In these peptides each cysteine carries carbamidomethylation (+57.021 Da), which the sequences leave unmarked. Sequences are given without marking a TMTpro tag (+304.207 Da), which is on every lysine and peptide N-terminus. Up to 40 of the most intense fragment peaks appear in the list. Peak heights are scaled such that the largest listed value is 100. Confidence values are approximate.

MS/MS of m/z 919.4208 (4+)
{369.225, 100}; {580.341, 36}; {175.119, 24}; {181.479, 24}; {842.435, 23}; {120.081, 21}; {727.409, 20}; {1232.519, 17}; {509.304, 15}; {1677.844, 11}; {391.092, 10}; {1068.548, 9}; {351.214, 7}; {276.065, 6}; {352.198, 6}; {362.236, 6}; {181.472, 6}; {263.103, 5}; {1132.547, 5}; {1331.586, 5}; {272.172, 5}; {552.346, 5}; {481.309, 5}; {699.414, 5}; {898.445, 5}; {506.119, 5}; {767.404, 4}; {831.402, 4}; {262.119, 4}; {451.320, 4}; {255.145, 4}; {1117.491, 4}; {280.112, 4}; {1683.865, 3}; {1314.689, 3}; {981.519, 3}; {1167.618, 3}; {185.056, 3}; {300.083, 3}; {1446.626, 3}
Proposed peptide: GFAFDCDDVNFTTDNLCFVGLMSM[+15.9949]IDPPR - fairly high
Modified residues: oxidation on M24; Precursor error: +0.5 ppm; Bonds covered: 13 of 28; Order not shown by the fragments: C6-D7, N10-V19, G20-M22, S23-D26
Fragment assignments:
{369.225, 100} y3; {580.341, 36} b3; {175.119, 24} y1; {181.479, 24} unassigned; {842.435, 23} b5; {120.081, 21} imm(F); {727.409, 20} b4; {1232.519, 17} b8; {509.304, 15} b2; {1677.844, 11} unassigned; {391.092, 10} int(DCD); {1068.548, 9} y10-CH4SO; {351.214, 7} y3-H2O; {276.065, 6} int(DC); {352.198, 6} y3-NH3; {362.236, 6} b1; {181.472, 6} unassigned; {263.103, 5} int(FD); {1132.547, 5} y10; {1331.586, 5} b9; {272.172, 5} y2; {552.346, 5} a3; {481.309, 5} a2; {699.414, 5} a4; {898.445, 5} y8-CH4SO; {506.119, 5} int(DCDD); {767.404, 4} y7-CH4SO; {831.402, 4} y7; {262.119, 4} int(NF); {451.320, 4} unassigned; {255.145, 4} y2-NH3; {1117.491, 4} b7; {280.112, 4} unassigned; {1683.865, 3} unassigned; {1314.689, 3} y12-CH4SO; {981.519, 3} unassigned; {1167.618, 3} y11-CH4SO; {185.056, 3} unassigned; {300.083, 3} unassigned; {1446.626, 3} unassigned

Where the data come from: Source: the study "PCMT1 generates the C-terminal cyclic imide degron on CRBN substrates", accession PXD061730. Organisms in this study: Homo sapiens and Mus musculus. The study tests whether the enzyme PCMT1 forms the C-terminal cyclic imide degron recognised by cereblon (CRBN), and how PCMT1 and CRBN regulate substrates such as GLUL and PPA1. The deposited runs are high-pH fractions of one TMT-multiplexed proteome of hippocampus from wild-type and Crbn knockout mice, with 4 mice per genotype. The sample: run type: fraction series; material: hippocampus; tmt channels: wild type and Crbn knockout mice (4 each); fraction: 14. Proteolytic enzyme: trypsin. Acquisition details: instrument Orbitrap Eclipse, fragmentation HCD.